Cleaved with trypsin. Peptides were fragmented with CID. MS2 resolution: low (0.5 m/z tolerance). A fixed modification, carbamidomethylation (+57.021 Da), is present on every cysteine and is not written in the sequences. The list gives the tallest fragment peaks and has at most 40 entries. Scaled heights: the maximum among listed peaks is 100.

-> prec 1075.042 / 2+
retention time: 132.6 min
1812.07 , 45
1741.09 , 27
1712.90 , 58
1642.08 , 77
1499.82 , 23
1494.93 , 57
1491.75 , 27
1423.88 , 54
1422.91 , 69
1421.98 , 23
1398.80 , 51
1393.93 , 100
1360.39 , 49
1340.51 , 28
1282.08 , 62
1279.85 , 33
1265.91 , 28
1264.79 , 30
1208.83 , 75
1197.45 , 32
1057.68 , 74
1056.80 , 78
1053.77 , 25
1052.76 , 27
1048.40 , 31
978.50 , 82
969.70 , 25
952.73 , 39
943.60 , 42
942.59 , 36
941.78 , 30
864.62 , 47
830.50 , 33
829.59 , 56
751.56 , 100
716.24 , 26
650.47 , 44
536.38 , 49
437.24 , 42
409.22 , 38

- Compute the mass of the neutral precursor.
  The m/z less the proton mass (1.00728), all multiplied by 2, is 2148.069 Da.

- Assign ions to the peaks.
  * 437.24 = y3 +VYR
* 536.38 = y4 +V
* 650.47 = y5 +N
* 751.56 = y6 +T
* 864.62 = y7 +L
* 978.50 = y8 +N
* 1208.83 = y10 +ET
* 1279.85 = y11 +A
* 1393.93 = y12 +N
* 1494.93 = y13 +T
* 1642.08 = y14 +F
* 1741.09 = y15 +V
* 409.22 = b3 +NFF
* 941.78 = b8
* 1398.80 = b12
* 1499.82 = b13 +T
* 1712.90 = b15 +NV
* 1812.07 = b16 +V
* 1052.76 = b9-H2O

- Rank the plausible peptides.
  NFFVFTNAETNLTNVVYR (prob. 99%)